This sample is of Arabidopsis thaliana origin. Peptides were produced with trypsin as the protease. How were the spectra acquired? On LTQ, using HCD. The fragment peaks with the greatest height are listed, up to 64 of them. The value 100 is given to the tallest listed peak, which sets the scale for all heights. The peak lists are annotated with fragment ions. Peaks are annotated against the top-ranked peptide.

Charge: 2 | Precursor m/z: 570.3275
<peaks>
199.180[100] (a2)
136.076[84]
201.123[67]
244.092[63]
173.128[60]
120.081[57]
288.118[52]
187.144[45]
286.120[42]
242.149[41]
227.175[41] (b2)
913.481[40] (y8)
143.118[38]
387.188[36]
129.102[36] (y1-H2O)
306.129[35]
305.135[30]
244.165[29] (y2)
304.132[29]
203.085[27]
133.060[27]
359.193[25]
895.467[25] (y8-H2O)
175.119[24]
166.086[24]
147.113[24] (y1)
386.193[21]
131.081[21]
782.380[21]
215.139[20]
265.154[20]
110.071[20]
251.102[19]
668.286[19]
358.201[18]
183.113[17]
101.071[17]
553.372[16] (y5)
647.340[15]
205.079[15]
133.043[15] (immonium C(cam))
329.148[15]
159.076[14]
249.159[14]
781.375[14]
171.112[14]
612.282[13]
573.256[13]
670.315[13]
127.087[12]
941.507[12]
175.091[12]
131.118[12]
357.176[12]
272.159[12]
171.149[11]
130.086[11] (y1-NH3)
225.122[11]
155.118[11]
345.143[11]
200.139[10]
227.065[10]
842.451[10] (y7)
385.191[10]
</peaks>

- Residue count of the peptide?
  10 residues in total.

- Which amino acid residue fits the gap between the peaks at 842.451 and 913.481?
  The observed gap, 71.030, agrees with the residue mass of alanine (A), 71.037.

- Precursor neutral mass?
  It comes to 1138.640 Da, via (m/z − 1.00728) × 2.

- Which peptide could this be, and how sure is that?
  - LIAC(cam)EPVLPK: 0.99

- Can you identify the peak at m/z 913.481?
  The ion observed at m/z 913.481 is y8. It represents the last 8 residues (ACEPVLPK), charge 1+.